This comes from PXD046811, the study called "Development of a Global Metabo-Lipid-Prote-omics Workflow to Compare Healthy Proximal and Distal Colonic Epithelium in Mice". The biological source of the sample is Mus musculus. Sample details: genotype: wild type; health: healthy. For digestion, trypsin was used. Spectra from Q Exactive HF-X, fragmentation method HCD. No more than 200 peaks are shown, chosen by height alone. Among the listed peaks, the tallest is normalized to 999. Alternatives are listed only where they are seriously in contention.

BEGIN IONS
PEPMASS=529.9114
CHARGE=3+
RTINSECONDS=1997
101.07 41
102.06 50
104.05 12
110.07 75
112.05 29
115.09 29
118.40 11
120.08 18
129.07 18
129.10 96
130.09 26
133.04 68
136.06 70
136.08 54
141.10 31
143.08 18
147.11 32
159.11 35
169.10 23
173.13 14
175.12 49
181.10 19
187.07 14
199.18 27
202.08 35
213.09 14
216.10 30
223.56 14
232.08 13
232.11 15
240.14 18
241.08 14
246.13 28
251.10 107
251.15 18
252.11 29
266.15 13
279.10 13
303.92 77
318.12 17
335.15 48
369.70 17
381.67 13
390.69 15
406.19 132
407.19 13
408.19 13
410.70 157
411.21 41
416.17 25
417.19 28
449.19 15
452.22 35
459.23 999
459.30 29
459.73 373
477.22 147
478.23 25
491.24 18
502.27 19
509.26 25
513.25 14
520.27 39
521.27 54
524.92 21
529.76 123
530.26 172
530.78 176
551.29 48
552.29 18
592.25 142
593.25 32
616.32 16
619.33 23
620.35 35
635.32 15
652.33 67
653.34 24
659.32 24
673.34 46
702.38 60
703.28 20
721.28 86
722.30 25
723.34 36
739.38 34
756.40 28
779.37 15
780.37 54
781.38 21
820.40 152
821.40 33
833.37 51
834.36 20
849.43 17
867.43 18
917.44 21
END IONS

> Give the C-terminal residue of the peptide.
It is arginine (R).

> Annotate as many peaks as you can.
y1 +R	175.12
y2 +C[+57.0215]	335.15
y3 +A	406.19
y4 +A	477.22
y5 +D	592.25
b2 +SN	202.08
b4 +LH	452.22
b5 +V	551.29
b7 +TS	739.38
b8 +Q	867.43
y2-NH3	318.12
y6-H2O	703.28
y7-H2O 2+	416.17
b8-H2O	849.43
Q immonium	101.07
E immonium	102.06
H immonium	110.07
C(cam) immonium	133.04
y3 13C	407.19
y5 13C	593.25

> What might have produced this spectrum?
SNLHVTSQEDAAC[+57.0215]R (prob. 0.99)

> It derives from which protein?
Sickle tail protein (Skt, A2AQ25), residues 28 to 41 (other genes whose proteins hold it: 1).

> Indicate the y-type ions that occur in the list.
y1, y2, y3, y4 and y5.

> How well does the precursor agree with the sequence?
Error in ppm: +1.0 (calculated m/z 529.9108).

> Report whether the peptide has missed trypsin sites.
No.